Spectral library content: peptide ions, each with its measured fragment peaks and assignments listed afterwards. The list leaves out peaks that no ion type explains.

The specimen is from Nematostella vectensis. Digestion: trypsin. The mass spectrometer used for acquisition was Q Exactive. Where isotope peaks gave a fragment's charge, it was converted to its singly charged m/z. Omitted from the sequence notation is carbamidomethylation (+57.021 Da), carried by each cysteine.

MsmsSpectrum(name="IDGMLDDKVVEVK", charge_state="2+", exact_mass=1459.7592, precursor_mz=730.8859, mz=[104.053, 129.102, 130.086, 147.113, 201.124, 229.119, 246.181, 286.140, 304.097, 357.213, 375.226, 417.182, 474.296, 816.473, 931.508, 987.484, 1044.591, 1086.548, 1175.643, 1215.591, 1232.652, 1347.686, 1460.764], intensity=[7, 54, 15, 26, 14, 10, 23, 28, 7, 5, 5, 8, 5, 5, 17, 10, 21, 7, 7, 7, 42, 31, 100], assignment=["imm. M", "y1-H2O+", "y1-NH3+", "y1+", "a2+", "b2+", "y2+", "b3+", "int(DGM)", "y3-H2O+", "y3+", "b4+", "y4+", "y7+", "y8+", "b9+", "y9+", "b10+", "y10+", "b11+", "y11+", "y12+", "prec+"])
Confidence in the match: 99%

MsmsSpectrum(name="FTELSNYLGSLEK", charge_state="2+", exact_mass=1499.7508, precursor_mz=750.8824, mz=[221.128, 231.116, 249.124, 360.155, 378.165, 476.271, 533.295, 646.372, 923.483, 1010.517, 1123.599, 1252.639], intensity=[29, 33, 30, 51, 20, 26, 30, 23, 39, 100, 52, 50], assignment=["a2+", "b2-H2O+", "b2+", "b3-H2O+", "b3+", "y4+", "y5+", "y6+", "y8+", "y9+", "y10+", "y11+"])
Confidence in the match: 99%

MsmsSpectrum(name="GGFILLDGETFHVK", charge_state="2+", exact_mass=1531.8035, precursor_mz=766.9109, mz=[110.071, 120.081, 129.102, 130.086, 147.113, 199.180, 227.174, 237.134, 246.180, 262.119, 347.207, 375.202, 383.239, 460.292, 488.285, 530.308, 631.353, 817.419, 914.441, 932.448, 1045.531, 1158.623], intensity=[16, 100, 38, 15, 24, 13, 15, 5, 4, 85, 47, 55, 17, 32, 22, 5, 12, 45, 9, 66, 76, 37], assignment=["imm. H", "imm. F", "y1-H2O+", "y1-NH3+", "y1+", "int(IL-CO)", "int(IL)", "int(HV)", "y2+", "b3+", "a4+", "b4+", "y3+", "a5+", "b5+", "y4+", "y5+", "y7+", "y8-H2O+", "y8+", "y9+", "y10+"])
Confidence in the match: 99%

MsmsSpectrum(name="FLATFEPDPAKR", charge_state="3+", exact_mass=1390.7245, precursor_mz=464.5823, mz=[102.055, 120.081, 145.097, 173.092, 175.119, 185.092, 213.086, 221.129, 231.114, 233.165, 236.155, 249.123, 261.159, 277.118, 302.150, 320.161, 332.197, 471.304, 557.287, 586.332, 683.384, 794.415, 812.430, 959.491, 1060.542, 1131.578], intensity=[1, 100, 3, 5, 6, 1, 5, 11, 1, 40, 7, 13, 14, 10, 12, 1, 1, 53, 2, 3, 55, 12, 6, 11, 5, 10], assignment=["imm. E", "imm. F", "int(AT-CO)", "int(AT)", "y1+", "int(PD-CO)", "int(PD)", "int(TF-CO)", "int(TF-H2O)", "a2+", "y4++", "int(TF)", "b2+", "int(FE)", "int(ATF-H2O)", "int(ATF)", "b3+", "y4+", "y10-H2O++", "y5+", "y6+", "y7-H2O+", "y7+", "y8+", "y9+", "y10+"])
Confidence in the match: 99%

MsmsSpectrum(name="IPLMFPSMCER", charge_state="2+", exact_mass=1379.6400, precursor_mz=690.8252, mz=[104.053, 120.081, 175.119, 183.149, 211.144, 217.134, 245.129, 324.228, 342.184, 390.162, 427.272, 455.267, 464.196, 489.252, 682.259, 779.316, 926.382, 1057.425, 1170.503, 1171.514, 1267.553, 1380.650], intensity=[2, 17, 14, 50, 75, 17, 34, 14, 35, 6, 5, 6, 4, 15, 3, 100, 62, 61, 17, 20, 29, 9], assignment=["imm. M", "imm. F", "y1+", "a2+", "b2+", "int(FP-CO)", "int(FP)", "b3+", "int(PLM)", "y6++", "a4+", "b4+", "y3+", "int(PLMF)", "y5+", "y6+", "y7+", "y8+", "y9+", "y9+ iso1", "y10+", "prec+"])
Confidence in the match: 99%

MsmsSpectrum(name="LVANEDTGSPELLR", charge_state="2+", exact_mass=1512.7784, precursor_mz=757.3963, mz=[158.093, 175.119, 185.165, 186.087, 213.160, 216.098, 226.082, 244.093, 284.197, 285.156, 288.202, 315.130, 359.119, 381.212, 398.239, 401.287, 414.199, 430.156, 527.282, 607.285, 627.382, 714.415, 771.435, 872.482, 969.501, 987.509, 1098.540, 1116.549, 1213.566, 1230.595, 1283.615, 1284.603, 1301.630], intensity=[5, 19, 100, 24, 72, 3, 4, 12, 15, 3, 9, 15, 5, 4, 5, 11, 3, 8, 7, 3, 66, 21, 71, 68, 10, 85, 9, 41, 7, 43, 14, 12, 83], assignment=["y1-NH3+", "y1+", "a2+", "int(AN)", "b2+", "int(NE-CO)", "int(NE-H2O)", "int(NE)", "b3+", "int(VAN)", "y2+", "int(ANE)", "int(NED)", "b4-NH3+", "b4+", "y3+", "int(VANE)", "int(ANED)", "b5+", "y11-NH3++", "y5+", "y6+", "y7+", "y8+", "y9-H2O+", "y9+", "y10-H2O+", "y10+", "y11-NH3+", "y11+", "y12-H2O+", "y12-NH3+", "y12+"])
Confidence in the match: 99%